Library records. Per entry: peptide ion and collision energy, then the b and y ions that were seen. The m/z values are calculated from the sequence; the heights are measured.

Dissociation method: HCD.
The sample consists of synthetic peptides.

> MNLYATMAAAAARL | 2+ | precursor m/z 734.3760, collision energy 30
132.102	15	y1
246.091	100	b2
288.203	9	y2
359.175	57	b3
430.277	8	y4
501.314	19	y5
572.352	21	y6
643.389	43	y7
774.429	35	y8
875.477	74	y9
946.514	86	y10
1109.577	58	y11
1222.661	21	y12

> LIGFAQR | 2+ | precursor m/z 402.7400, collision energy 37
175.119	34	y1
227.175	5	b2
284.197	1	b3
303.178	5	y2
374.215	10	y3
521.283	8	y4
578.305	100	y5
691.389	15	y6

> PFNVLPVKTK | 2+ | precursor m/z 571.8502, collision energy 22
147.113	3	y1
245.128	23	b2
248.160	5	y2
359.171	16	b3
376.255	3	y3
449.790	5	y8^2+
458.240	26	b4
498.797	1	b9^2+
523.324	10	y9^2+
571.324	100	b5
685.461	29	y6
767.445	2	b7
784.529	8	y7
895.540	3	b8
898.572	36	y8
996.588	2	b9
1045.641	4	y9

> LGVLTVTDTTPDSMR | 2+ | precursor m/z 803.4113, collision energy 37
171.113	21	b2
175.119	22	y1
270.181	62	b3
306.159	7	y2
393.191	67	y3
605.271	35	y5
706.319	16	y6
807.367	79	y7
922.393	33	y8
1023.441	100	y9
1122.510	59	y10
1223.557	70	y11
1336.641	17	y12

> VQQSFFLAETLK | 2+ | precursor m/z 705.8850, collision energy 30
147.113	26	y1
228.134	100	b2
260.197	6	y2
356.193	19	b3
361.245	11	y3
443.225	6	b4
490.287	15	y4
561.324	27	y5
674.408	24	y6
821.477	34	y7
968.545	23	y8
1055.577	41	y9
1183.636	57	y10

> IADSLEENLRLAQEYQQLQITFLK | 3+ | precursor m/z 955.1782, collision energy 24
147.113	17	y1
185.128	43	b2
260.197	16	y2
300.155	30	b3
387.187	32	b4
407.265	28	y3
500.271	22	b5
508.313	38	y4
559.832	8	y9^2+
571.296	12	b10^2+
621.397	23	y5
627.838	15	b11^2+
629.314	11	b6
641.364	12	y10^2+
663.357	13	b12^2+
705.885	3	y11^2+
727.386	16	b13^2+
749.456	40	y6
758.357	5	b7
769.914	12	y12^2+
791.907	52	b14^2+
805.433	5	y13^2+
862.540	42	y7
872.400	6	b8
873.439	14	b15^2+
937.468	18	b16^2+
940.025	27	y15^2+
985.484	11	b9
990.598	48	y8
996.568	11	y16^2+
1001.497	31	b17^2+
1053.589	25	y17^2+
1058.039	11	b18^2+
1118.110	48	y18^2+
1122.069	10	b19^2+
1141.585	16	b10
1178.611	11	b20^2+
1182.632	100	y19^2+
1229.135	6	b21^2+
1239.174	23	y20^2+
1254.669	12	b11
1281.720	23	y10
1282.690	45	y21^2+
1325.706	24	b12
1340.203	66	y22^2+
1375.722	31	y23^2+
1410.763	17	y11
1453.765	8	b13
1538.821	11	y12
1582.807	11	b14
1745.870	4	b15

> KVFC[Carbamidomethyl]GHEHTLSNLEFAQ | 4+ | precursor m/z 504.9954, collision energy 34
147.076	100	y1
218.114	14	y2
498.229	3	b8^2+
548.753	4	b9^2+
605.295	7	b10^2+
648.811	8	b11^2+
705.833	57	b12^2+
762.375	36	b13^2+
826.896	23	b14^2+
858.393	3	b7